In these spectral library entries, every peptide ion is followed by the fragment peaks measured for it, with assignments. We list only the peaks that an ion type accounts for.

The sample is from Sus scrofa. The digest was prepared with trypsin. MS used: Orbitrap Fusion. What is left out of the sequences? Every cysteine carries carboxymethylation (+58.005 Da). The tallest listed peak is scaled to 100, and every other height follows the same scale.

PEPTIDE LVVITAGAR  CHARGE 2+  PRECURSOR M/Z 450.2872
687.414/100 [y(7)+]
185.165/94 [a(2)+]
475.262/58 [y(5)+]
588.346/52 [y(6)+]
213.160/52 [b(2)+]
312.228/13 [b(3)+]
374.215/12 [y(4)+]
175.119/6 [y(1)+]
303.178/6 [y(3)+]
786.481/5 [y(8)+]
335.206/3 [y(7)-H2O++]
458.237/3 [y(5)-NH3+]
357.189/3 [y(4)-NH3+]
286.150/2 [y(3)-NH3+]
171.149/2 [int VV-CO]
314.207/2 [int VIT]
670.393/2 [y(7)-NH3+]
669.403/2 [y(7)-H2O+]
199.144/1 [int VV]
158.092/1 [y(1)-NH3+]
296.197/1 [int VIT-H2O]
301.150/1 [int TAGA]
570.336/1 [y(6)-H2O+]
457.251/1 [y(5)-H2O+]
215.139/1 [int IT]
Certainty: very high, 99%

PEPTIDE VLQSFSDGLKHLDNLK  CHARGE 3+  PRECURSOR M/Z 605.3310
737.389/100 [y(13)++]
792.907/100 [y(14)-NH3++]
185.165/79 [a(2)+]
801.415/77 [y(14)++]
792.409/43 [y(14)-H2O++]
213.160/27 [b(2)+]
857.959/23 [y(15)++]
620.338/22 [y(11)++]
693.872/21 [y(12)++]
739.408/19 [y(6)+]
519.307/13 [y(9)++]
728.876/12 [y(13)-NH3++]
1037.603/11 [y(9)+]
147.113/11 [y(1)+]
374.240/11 [y(3)+]
728.376/11 [y(13)-H2O++]
242.150/11 [int LQ]
867.503/9 [y(7)+]
602.349/9 [y(5)+]
489.267/9 [y(4)+]
341.219/8 [b(3)+]
Certainty: very high, 99%

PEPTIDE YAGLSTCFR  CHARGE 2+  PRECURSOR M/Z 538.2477
841.385/100 [y(7)+]
136.075/73 [Imm-Y]
671.280/70 [y(5)+]
207.112/65 [a(2)+]
235.107/32 [b(2)+]
912.423/29 [y(8)+]
292.129/28 [b(3)+]
175.118/21 [y(1)+]
584.247/15 [y(4)+]
784.365/14 [y(6)+]
120.080/13 [Imm-F]
Certainty: very high, 99%